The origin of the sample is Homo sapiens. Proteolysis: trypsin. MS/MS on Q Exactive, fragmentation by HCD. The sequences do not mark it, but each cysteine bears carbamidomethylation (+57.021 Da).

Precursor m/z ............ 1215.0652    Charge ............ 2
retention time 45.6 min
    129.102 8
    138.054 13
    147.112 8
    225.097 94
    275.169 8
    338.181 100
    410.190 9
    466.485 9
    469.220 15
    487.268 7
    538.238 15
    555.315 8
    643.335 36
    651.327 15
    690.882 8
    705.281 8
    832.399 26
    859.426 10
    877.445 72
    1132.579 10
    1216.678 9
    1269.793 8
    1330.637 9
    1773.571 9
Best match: SHLMSLYSACSSEVPHGPVDQK
Estimated probability: 0.90
Modifications: only the fixed ones
Elemental formula: C103H161N29O35S2
Theoretical neutral mass: 2428.1151 Da
Precursor error: +0.3 ppm
Intensity explained: 77%
Backbone bonds with an ion: 8 of 21
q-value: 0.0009
Source protein: BAG family molecular chaperone regulator 2 (BAG2, O95816)
Protein positions: 133-154
Taxon: Homo sapiens
Peak assignments:
338.181,b3
225.097,b2
877.445,y8
643.335,y6
832.399,b7
538.238,b5-H2O
469.220,b4
651.327,b6-H2O
129.102,y1-H2O
147.112,y1
275.169,y2